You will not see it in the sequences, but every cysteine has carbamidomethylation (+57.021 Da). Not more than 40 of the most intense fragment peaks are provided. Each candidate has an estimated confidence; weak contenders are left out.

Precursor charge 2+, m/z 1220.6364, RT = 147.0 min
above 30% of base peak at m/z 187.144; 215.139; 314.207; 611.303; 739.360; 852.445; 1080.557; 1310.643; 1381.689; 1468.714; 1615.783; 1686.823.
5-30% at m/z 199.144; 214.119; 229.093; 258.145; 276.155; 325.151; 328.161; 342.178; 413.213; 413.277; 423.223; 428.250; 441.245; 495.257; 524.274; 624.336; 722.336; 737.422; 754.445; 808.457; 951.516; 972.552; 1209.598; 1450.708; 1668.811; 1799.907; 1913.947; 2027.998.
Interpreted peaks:
ion	m/z
b2	215.139
y14	1615.783
y15	1686.823
y13	1468.714
b3	314.207
y7	852.445
y5	611.303
a2	187.144
y11	1310.643
y12	1381.689
y6	739.360
y9	1080.557
int. NNL	342.178
y8	951.516
b7	754.445
b6-NH3	624.336
y4	524.274
y18	2027.998
b7-NH3	737.422
y6-NH3	722.336
int. NN	229.093
y10	1209.598
y16	1799.907
int. NNLA	413.213
y13-H2O	1450.708
b8-NH3	808.457
b4	413.277
y3	423.223
y2	276.155
int. VNN	328.161
y2-H2O	258.145
int. VNNL	441.245
y15-H2O	1668.811
int. VLQS	428.250
b9	972.552
int. VV	199.144
int. VN	214.119
y17	1913.947
Interpretation: TLVVNNLAFSATEEVLQSTFEK
Confidence: 99%
Formula: C109H174N26O37 | Share of listed intensity explained: 98% | Backbone bonds with an ion: 19 of 21 | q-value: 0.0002 | From protein: Nucleolin (ncl, A0A671Z3U5) | Location: 449-470 | Protein's organism: Sparus aurata

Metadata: Organism: Sparus aurata. Sample conditions: material: liver; trial: net handling; time: 45 days. Cleavage enzyme: trypsin. Spectra were acquired on Q Exactive.